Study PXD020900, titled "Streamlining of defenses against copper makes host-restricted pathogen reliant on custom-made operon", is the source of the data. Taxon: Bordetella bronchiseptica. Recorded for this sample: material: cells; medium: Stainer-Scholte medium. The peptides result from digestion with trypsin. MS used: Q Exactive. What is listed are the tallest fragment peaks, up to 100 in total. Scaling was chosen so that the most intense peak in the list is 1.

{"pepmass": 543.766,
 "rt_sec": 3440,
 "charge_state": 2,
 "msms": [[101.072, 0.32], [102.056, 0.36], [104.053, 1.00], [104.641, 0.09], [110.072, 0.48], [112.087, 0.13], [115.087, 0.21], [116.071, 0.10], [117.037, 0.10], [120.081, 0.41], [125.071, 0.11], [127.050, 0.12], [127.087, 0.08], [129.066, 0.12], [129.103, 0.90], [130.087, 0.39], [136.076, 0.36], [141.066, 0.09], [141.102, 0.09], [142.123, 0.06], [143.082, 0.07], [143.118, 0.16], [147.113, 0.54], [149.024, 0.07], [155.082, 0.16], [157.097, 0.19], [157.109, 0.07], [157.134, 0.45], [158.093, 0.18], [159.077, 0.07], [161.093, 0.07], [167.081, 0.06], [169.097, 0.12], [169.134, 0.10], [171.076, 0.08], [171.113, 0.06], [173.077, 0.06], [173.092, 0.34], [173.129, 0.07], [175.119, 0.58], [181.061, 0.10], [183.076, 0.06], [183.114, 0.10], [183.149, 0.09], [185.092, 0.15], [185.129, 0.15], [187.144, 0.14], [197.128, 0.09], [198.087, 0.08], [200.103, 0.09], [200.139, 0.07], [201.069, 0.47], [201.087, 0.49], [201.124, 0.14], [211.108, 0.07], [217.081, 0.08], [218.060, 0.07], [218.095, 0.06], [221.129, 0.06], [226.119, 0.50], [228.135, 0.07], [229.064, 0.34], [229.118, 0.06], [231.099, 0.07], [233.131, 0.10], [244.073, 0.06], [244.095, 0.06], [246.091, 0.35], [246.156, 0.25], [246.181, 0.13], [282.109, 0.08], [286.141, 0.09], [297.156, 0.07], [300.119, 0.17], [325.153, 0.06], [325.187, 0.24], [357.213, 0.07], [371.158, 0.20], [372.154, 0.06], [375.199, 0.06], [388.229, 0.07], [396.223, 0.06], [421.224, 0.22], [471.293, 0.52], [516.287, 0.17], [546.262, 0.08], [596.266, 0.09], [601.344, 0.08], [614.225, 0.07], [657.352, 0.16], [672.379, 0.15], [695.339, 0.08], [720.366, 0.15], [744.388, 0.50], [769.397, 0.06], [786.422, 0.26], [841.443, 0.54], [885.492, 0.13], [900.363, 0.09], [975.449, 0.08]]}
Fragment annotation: 104.053 imm M, 129.103 y1-18, 841.443 y8, 147.113 y1, 471.293 y4, 744.388 y7, 130.087 y1-17, 246.091 b2, 229.064 b2-17, 101.072 imm Q, 325.187 internal PQV, 421.224 y8^2, 371.158 internal PSDA, 300.119 internal PSD, 657.352 y6, 246.181 y2, 596.266 internal PSDAPQ, 282.109 internal PSD-18, 297.156 internal APQ, 357.213 y3-17, 218.095 a2, 396.223 internal APQV
Possible sequences:
1. MNPSDAPQVK, probability 0.99
Explained intensity: 38%; Source protein: ABC transporter, substrate-binding protein, family 5 (L490_2316, A0ABR4RG66); Taxon: Bordetella bronchiseptica; Neutral mass: 1085.517 Da